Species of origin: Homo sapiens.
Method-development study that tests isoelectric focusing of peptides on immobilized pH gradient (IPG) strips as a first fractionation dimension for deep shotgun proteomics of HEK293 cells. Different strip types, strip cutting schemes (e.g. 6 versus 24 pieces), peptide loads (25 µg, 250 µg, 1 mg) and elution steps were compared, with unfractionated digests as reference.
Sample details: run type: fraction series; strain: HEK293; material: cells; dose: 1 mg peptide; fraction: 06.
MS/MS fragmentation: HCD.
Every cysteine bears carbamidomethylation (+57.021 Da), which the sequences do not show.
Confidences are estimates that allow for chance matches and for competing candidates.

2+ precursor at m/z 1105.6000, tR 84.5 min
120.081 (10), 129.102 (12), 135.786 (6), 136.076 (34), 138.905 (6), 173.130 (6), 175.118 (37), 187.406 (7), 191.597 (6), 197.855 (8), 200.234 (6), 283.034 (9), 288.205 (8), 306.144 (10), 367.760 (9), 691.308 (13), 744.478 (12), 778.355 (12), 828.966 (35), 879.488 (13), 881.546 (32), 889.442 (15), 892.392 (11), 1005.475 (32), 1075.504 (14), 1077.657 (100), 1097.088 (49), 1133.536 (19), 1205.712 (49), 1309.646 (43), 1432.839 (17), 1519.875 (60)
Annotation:
175.118: y1
288.205: y2
744.478: y6
881.546: y7
1077.657: y9
1205.712: y10
1432.839: y12
1519.875: y13
828.966: y14++
879.488: y15++
306.144: b3
778.355: b7
892.392: b8
1005.475: b9
1133.536: b10
1097.088: precursor-NH3++
120.081: imm(F)
136.076: imm(Y)
Match: AAYFTHSNLQPVHMILVLR (99%)
Mass error: +1.1 ppm | Protein: Coatomer subunit alpha (COPA, P53621) | Organism: Homo sapiens